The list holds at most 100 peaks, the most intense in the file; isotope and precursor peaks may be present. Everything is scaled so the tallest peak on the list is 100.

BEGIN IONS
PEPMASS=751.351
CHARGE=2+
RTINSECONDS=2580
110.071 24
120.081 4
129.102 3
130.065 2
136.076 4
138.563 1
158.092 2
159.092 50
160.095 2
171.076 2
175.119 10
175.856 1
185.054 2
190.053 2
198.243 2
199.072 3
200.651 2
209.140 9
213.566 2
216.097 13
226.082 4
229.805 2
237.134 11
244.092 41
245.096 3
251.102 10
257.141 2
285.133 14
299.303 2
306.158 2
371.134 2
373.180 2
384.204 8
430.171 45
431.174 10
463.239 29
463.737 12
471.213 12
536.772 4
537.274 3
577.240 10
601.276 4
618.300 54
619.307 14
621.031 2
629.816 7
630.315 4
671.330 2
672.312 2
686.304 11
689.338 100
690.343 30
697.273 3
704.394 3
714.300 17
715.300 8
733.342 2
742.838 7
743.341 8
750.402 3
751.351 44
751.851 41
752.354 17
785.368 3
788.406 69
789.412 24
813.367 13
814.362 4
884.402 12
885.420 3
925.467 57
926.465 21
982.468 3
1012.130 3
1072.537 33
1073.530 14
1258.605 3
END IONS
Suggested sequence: NEWFHVAPMNTR
Est. probability: 0.99
Not ruled out: nothing close
Modifications: none; Formula: C67H96N20O18S; Bond coverage: 7 of 11; Precursor neutral mass: 1500.687 Da
Identified fragments:
  110.071 imm(H)
  120.081 imm(F)
  158.092 y1-17
  159.092 imm(W)
  160.095 imm(W) iso1
  175.119 y1
  209.140 HV-28 internal
  216.097 a2
  226.082 b2-18
  237.134 HV internal
  244.092 b2
  245.096 b2 iso1
  257.141 FH-28 internal
  285.133 FH internal
  373.180 y3-17
  384.204 FHV internal
  430.171 b3
  431.174 b3 iso1
  463.239 y8^2
  463.737 y8^2 iso1
  471.213 WFH internal
  536.772 y9^2
  537.274 y9^2 iso1
  577.240 b4
  601.276 y5-17
  618.300 y5
  619.307 y5 iso1
  629.816 y10^2
  630.315 y10^2 iso1
  671.330 y6-18
  672.312 y6-17
  686.304 a5
  689.338 y6
  690.343 y6 iso1
  697.273 b5-17
  714.300 b5
  715.300 b5 iso1
  742.838 p-17^2
  743.341 p-17^2 iso1
  751.351 p^2
  751.851 p^2 iso1
  752.354 p^2 iso2
  785.368 a6
  788.406 y7
  789.412 y7 iso1
  813.367 b6
  884.402 b7
  925.467 y8
  926.465 y8 iso1
  1072.537 y9
  1258.605 y10

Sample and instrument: Organism: Homo sapiens. Fragmentation used: HCD.